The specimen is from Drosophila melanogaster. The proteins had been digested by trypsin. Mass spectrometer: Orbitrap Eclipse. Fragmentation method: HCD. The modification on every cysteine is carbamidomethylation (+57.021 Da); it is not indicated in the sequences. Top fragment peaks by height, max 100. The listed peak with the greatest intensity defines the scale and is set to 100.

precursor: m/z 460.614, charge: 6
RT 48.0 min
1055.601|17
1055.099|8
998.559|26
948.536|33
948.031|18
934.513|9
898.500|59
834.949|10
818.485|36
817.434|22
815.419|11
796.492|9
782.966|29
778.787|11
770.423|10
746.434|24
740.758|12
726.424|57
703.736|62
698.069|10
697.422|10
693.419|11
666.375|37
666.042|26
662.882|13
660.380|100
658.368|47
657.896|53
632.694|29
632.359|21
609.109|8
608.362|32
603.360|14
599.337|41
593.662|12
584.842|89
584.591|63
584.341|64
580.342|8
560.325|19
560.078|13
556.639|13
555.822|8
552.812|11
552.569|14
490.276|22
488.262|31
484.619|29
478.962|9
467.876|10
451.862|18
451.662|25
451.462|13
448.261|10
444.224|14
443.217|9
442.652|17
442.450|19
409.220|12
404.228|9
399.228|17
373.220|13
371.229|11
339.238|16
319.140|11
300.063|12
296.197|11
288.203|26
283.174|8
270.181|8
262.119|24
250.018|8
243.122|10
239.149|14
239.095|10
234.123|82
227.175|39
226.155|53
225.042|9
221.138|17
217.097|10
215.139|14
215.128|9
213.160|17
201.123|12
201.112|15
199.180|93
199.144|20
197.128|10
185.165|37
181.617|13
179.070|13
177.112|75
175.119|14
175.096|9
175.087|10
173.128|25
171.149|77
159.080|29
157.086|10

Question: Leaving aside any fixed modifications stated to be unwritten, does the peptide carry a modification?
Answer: Nope.

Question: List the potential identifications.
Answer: LLVVPKLTVCALHVTQTARERILK
Assignment confidence: 99%
Could also be: none

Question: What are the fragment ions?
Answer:
199.180  a(2)
227.175  b(2)
296.197  int. VVP
339.238  int. PKL
444.224  int. VCAL
484.619  y(12)+++
599.337  y(15)+++
608.362  y(10)++
632.359  y(16)+++
632.694  y(16)+++ isotope
657.896  y(11)++
666.042  y(17)+++
666.375  y(17)+++ isotope
703.736  y(18)+++
726.424  y(12)++
746.434  y(19)+++
778.787  y(20)+++
782.966  y(13)++
818.485  y(14)++
898.500  y(15)++
948.031  y(16)++
948.536  y(16)++ isotope
998.559  y(17)++
1055.099  y(18)++
1055.601  y(18)++ isotope

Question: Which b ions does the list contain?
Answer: b2.

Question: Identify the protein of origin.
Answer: Large ribosomal subunit protein eL18 (RpL18, Q9VS34), residues 92 to 115.

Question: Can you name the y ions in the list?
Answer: y10, y11, y12, y13, y14, y15, y16, y17, y18, y19 and y20.

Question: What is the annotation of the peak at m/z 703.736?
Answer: m/z 703.736 is identified as y(18)+++, representing the last 18 residues (LTVCALHVTQTARERILK), charge 3+.